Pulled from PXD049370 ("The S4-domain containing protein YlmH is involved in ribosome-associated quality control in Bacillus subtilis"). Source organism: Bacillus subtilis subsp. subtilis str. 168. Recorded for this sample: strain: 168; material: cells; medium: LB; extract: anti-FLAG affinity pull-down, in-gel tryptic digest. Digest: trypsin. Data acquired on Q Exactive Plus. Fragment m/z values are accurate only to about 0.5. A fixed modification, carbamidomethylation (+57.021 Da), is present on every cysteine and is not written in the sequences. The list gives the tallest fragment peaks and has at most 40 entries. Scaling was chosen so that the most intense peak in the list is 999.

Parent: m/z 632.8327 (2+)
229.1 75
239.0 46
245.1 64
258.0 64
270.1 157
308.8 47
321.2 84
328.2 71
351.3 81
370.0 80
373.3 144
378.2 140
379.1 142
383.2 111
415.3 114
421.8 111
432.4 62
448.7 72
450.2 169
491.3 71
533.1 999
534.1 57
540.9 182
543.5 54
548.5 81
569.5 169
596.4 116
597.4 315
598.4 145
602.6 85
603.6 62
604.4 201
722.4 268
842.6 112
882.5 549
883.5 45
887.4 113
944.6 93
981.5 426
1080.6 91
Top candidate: ALVVCSSGIGSSK (confidence 99%)
Modifications: only the fixed ones; Elemental formula: C52H93N15O19S; Calculated monoisotopic mass: 1263.6493 Da; Matched intensity: 42%; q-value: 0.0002; Taxon: Bacillus subtilis
Explained peaks: {"321.2": "y3", "378.2": "y4", "383.2": "b4", "540.9": "y11++", "543.5": "b5", "548.5": "y6", "597.4": "y12++", "722.4": "y8", "882.5": "y9", "883.5": "y9 M+1", "887.4": "b9", "944.6": "b10", "981.5": "y10", "1080.6": "y11"}